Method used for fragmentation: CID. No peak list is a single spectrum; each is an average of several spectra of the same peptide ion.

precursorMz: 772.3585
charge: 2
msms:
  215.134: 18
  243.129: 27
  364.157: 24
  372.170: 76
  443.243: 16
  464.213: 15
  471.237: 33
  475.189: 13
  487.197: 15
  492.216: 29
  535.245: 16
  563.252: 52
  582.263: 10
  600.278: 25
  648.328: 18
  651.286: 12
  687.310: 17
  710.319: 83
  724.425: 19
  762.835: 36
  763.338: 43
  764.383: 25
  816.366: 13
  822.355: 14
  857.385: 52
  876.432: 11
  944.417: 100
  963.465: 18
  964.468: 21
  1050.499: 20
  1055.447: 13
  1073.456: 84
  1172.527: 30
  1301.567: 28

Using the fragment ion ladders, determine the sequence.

Charge 2+ and m/z 772.3585 put the neutral mass of the precursor at 1542.702 Da.

y ions in order from the C-terminus, measured from water plus a proton (19.018):
y? 364.157: +345.139 = a gap, left open
y? 492.216: +128.059 = Q
y? 563.252: +71.036 = A
y? 710.319: +147.067 = F
y? 857.385: +147.066 = F
y? 944.417: +87.032 = S
y? 1073.456: +129.039 = E
y? 1172.527: +99.071 = V
y? 1301.567: +129.040 = E
Gap between the last y ion and the whole peptide (MH+): 242.14 = a gap consistent with E + L/I, or K + N

b fragments, read from the N-terminus, starting with one proton (1.007):
b2 243.129: +242.122 = a gap consistent with E + L/I, or K + N
b3 372.170: +129.041 = E
b4 471.237: +99.067 = V
b5 600.278: +129.041 = E
b6 687.310: +87.032 = S

Combined: {242.122}EVESFFAQ{345.139}. These steps give only the mass of each gap.

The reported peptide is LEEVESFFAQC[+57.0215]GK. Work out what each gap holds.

LE weighs 242.127, for the gap of 242.122.
C[+57.0215]GK weighs 345.147, for the gap of 345.139.
Peptide mass: 1542.702 Da (calculated).

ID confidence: near certain
Annotation: 215.134 [a(2)]; 243.129 [b(2)]; 364.157 [y(3)]; 372.170 [b(3)]; 443.243 [a(4)]; 471.237 [b(4)]; 475.189 [y(4)-NH3]; 487.197 [EEVE internal]; 492.216 [y(4)]; 563.252 [y(5)]; 582.263 [b(5)-H2O]; 600.278 [b(5)]; 651.286 [y(11)++]; 687.310 [b(6)]; 710.319 [y(6)]; 763.338 [p-H2O++]; 816.366 [b(7)-H2O]; 857.385 [y(7)]; 944.417 [y(8)]; 1055.447 [y(9)-H2O]; 1073.456 [y(9)]; 1172.527 [y(10)]; 1301.567 [y(11)]